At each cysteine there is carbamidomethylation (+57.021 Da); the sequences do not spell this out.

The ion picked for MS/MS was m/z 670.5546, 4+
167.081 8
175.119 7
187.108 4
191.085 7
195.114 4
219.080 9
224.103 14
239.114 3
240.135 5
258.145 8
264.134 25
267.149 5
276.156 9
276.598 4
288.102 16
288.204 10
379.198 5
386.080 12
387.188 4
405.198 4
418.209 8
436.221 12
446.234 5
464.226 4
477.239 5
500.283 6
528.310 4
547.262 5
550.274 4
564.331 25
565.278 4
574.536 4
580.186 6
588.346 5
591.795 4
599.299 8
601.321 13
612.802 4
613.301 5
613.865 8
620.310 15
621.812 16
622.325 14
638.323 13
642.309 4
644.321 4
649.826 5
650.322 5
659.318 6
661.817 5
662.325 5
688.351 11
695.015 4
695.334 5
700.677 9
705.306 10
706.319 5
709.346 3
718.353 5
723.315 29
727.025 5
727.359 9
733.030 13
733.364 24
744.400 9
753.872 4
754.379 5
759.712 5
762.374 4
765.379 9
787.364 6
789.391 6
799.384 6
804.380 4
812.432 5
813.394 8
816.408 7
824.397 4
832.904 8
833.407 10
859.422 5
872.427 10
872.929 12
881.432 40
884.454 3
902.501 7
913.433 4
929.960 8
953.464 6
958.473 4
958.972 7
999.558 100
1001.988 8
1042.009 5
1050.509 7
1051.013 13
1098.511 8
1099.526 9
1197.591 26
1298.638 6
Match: M[+15.9949]AS[+79.9663]PPPSGPPSAAHTPFHQSPVEEK (prob. 0.99)
Intensity explained: 51%
Cleavages seen: 20 of 24
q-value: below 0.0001
From protein: Microtubule-associated protein 1A (Map1a, Q9QYR6)
Protein's organism: Mus musculus
Neutral mass: 2678.189 Da
Order not fixed by the main ion series: M1-A2, P16-F17, P21-V22, E24-K25
Fragment assignments:
276.156,y(2)
405.198,y(3)
601.321,y(5)
688.351,y(6)
816.408,y(7)
953.464,y(8)
477.239,y(8)^2
1197.591,y(10)
599.299,y(10)^2
1298.638,y(11)
649.826,y(11)^2
718.353,y(12)^2
753.872,y(13)^2
789.391,y(14)^2
832.904,y(15)^2
881.432,y(16)^2
929.960,y(17)^2
620.310,y(17)^3
958.473,y(18)^2
1001.988,y(19)^2
1050.509,y(20)^2
700.677,y(20)^3
733.030,y(21)^3
765.379,y(22)^3
219.080,b(2)
386.080,b(3)
580.186,b(5)
258.145,y(2)-18
387.188,y(3)-18
799.384,y(7)-17
709.346,y(12)-18^2
824.397,y(15)-17^2
872.427,y(16)-18^2
1042.009,y(20)-17^2
288.102,b(3)-98
723.315,b(8)-98
191.085,a(2)
195.114,internal PP
239.114,internal HT
379.198,internal PPPS
436.221,internal PPPSG
464.226,internal PSAAH
565.278,internal PSAAHT
650.322,y(11)^2 M+1
733.364,y(21)^3 M+1
754.379,y(13)^2 M+1
833.407,y(15)^2 M+1
872.929,y(16)-18^2 M+1
958.972,y(18)^2 M+1
1051.013,y(20)^2 M+1

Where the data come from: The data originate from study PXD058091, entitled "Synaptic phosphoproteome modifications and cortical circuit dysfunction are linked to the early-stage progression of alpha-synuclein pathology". Organism: Mus musculus. The sample: strain: C57; material: sensorimotor cortex homogenate; treatment: monomeric alpha-synuclein (control); time: 3 months post-injection; extract: phosphopeptide enrichment (PolyMAC). The digest was prepared with trypsin. Acquisition: HCD on Orbitrap Fusion Lumos.